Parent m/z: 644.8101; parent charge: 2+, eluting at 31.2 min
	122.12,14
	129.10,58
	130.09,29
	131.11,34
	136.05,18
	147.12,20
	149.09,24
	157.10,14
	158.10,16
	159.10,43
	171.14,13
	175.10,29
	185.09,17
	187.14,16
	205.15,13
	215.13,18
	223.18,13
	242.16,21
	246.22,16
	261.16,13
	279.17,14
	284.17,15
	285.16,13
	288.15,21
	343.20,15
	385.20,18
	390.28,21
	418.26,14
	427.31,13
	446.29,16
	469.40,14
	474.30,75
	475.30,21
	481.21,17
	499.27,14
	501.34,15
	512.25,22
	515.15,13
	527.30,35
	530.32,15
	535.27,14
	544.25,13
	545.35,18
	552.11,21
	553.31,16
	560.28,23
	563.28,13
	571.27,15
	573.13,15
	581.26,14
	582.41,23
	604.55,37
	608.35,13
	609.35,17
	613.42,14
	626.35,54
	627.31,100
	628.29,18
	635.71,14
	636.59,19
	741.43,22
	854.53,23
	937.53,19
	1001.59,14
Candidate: WTM[Oxidation]LDVHSQR
How sure: 99%
Mods: oxidation on M3; Mass error: +2.0 ppm; Species: Trypanosoma brucei
Peak assignments: y1-18 (157.10), y1-17 (158.10), y1 (175.10), b2 (288.15), y3 (390.28), y8^2+ (501.34), y4 (527.30), b4-18 (530.32), y5-18 (608.35), y5-17 (609.35), y5 (626.35), parent-18^2+ (635.71), y6 (741.43), y7 (854.53), y8 (1001.59)

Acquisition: The sample derives from Trypanosoma brucei. The sample: strain: procyclic form 29-13; material: mitochondrial extract; extract: streptavidin pulldown of biotinylated proteins; genotype: RESC8-TurboID, RESC14 RNAi. Protease used: trypsin. The instrument was Orbitrap Fusion Lumos, and the fragmentation method was HCD. MS2 resolution: low (0.5 m/z tolerance).